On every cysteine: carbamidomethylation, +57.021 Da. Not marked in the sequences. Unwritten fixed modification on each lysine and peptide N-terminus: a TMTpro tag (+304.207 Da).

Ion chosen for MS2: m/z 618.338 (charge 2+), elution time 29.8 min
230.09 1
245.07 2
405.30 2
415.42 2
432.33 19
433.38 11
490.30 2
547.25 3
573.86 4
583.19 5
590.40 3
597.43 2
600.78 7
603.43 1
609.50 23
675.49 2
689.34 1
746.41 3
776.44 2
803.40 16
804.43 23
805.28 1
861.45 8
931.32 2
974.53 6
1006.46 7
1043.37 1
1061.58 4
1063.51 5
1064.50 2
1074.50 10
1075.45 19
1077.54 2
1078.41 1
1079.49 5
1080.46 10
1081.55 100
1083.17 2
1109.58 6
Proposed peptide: QGGAGEGLSR
Match confidence: 0.99
Modifications: only the fixed ones; Formula: C44[13C]7H87N15[15N]2O18; Calculated mass: 1234.6591 Da; Share of listed intensity explained: 35%; Cleavages seen: 7 of 9; Source protein: Microtubule-associated protein 2 (Map2, P20357); Protein positions: 34-43; Taxon: Mus musculus; Termini: one end was not made by the enzyme; Residues whose order the peaks leave open: A4-E6
Fragment assignments: {"y4": 432.33, "y8": 746.41, "y9": 803.40, "b2": 490.30, "b3": 547.25, "b6": 804.43, "b7": 861.45, "b8": 974.53, "b9": 1061.58, "a1": 405.30, "a4": 590.40, "prec-H2O++": 609.50, "b6 iso1": 805.28}

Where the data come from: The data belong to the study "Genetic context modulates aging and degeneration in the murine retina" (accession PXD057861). The sample was taken from Mus musculus. Sample details: material: retina; mixed conditions: nine mouse strains at 4, 12 and 18 months, both sexes, plus pooled carrier channel. The digest was prepared with trypsin. Instrument used: Orbitrap Eclipse. Fragmentation used: CID. MS2 resolution: low (0.5 m/z tolerance).